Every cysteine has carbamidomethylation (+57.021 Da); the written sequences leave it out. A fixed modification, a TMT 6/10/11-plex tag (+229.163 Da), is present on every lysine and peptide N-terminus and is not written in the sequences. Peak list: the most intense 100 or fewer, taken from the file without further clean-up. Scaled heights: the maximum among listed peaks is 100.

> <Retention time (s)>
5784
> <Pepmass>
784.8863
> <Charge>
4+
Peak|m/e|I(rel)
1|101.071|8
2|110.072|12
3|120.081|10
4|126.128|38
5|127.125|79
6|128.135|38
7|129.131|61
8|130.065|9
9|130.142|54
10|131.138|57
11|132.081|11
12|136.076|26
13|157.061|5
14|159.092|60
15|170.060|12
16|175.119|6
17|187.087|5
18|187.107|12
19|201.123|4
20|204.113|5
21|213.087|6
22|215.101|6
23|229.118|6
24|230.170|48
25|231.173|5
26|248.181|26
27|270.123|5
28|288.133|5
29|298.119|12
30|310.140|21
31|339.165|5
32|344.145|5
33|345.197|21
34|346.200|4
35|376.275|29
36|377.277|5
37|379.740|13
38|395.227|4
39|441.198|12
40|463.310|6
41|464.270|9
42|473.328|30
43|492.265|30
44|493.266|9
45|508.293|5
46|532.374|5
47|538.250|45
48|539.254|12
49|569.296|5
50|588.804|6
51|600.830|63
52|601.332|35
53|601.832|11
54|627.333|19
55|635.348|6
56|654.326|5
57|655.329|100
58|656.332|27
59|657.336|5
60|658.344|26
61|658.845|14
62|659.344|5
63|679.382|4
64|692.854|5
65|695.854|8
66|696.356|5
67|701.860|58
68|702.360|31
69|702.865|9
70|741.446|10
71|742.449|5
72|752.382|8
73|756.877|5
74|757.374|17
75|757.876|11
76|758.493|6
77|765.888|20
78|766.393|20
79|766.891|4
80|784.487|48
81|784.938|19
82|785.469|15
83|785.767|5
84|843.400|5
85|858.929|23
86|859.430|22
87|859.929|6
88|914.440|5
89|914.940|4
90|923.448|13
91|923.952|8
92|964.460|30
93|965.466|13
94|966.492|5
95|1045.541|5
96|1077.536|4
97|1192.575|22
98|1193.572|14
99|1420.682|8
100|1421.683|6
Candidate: DFYPPDIDVEWQSN[Deamidated]GQQEPERK
Confidence in the match: confident, 99%
Competing matches: none
Modified residues: deamidation on N14
Elemental formula: C134[13C]8H208N32[15N]2O46
Bond coverage: 17 of 21
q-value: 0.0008
Fragment matches: y1+ at 376.275 | y2+ at 532.374 | y4++ at 379.740 | y6++ at 508.293 | y8++ at 600.830 | y9++ at 658.344 | y10++ at 701.860 | y11++ at 765.888 | y12++ at 858.929 | y13++ at 923.448 | b1+ at 345.197 | b2+ at 492.265 | b3+ at 655.329 | b4+ at 752.382 | b6+ at 964.460 | b7+ at 1077.536 | b8+ at 1192.575 | b10+ at 1420.682 | y4-NH3+ at 741.446 | y10-H2O++ at 692.854 | y11-H2O++ at 756.877 | y11-NH3++ at 757.374 | y13-H2O++ at 914.440 | a2+ at 464.270 | a3+ at 627.333 | int. DV-CO at 187.107 | int. DI-CO at 201.123 | int. PD at 213.087 | int. DV at 215.101 | int. DI at 229.118 | int. PPD at 310.140 | int. DID at 344.145 | int. PDID at 441.198 | int. PPDID at 538.250 | imm Q at 101.071 | imm F at 120.081 | imm Y at 136.076 | imm W at 159.092 | intact tag at 230.170 | tag reporter at 126.128 | tag reporter at 127.125 | tag reporter at 128.135 | tag reporter at 129.131 | tag reporter at 130.142 | tag reporter at 131.138 | intact tag isotope at 231.173 | b1+ isotope at 346.200 | y1+ isotope at 377.277 | b2+ isotope at 493.266 | int. PPDID isotope at 539.254 | y8++ isotope at 601.332 | y8++ 2nd isotope at 601.832 | b3+ isotope at 656.332 | b3+ 2nd isotope at 657.336 | y9++ isotope at 658.845 | y9++ 2nd isotope at 659.344 | y10++ isotope at 702.360 | y10++ 2nd isotope at 702.865 | y4-NH3+ isotope at 742.449 | y11-NH3++ isotope at 757.876 | y11++ isotope at 766.393 | y11++ 2nd isotope at 766.891 | y12++ isotope at 859.430 | y12++ 2nd isotope at 859.929 | y13-H2O++ isotope at 914.940 | y13++ isotope at 923.952 | b6+ isotope at 965.466 | b8+ isotope at 1193.572 | b10+ isotope at 1421.683

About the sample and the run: Origin (species): Canis lupus familiaris. Experimental condition: material: blood plasma. The proteins had been digested by trypsin. Spectra were acquired on Q Exactive Plus.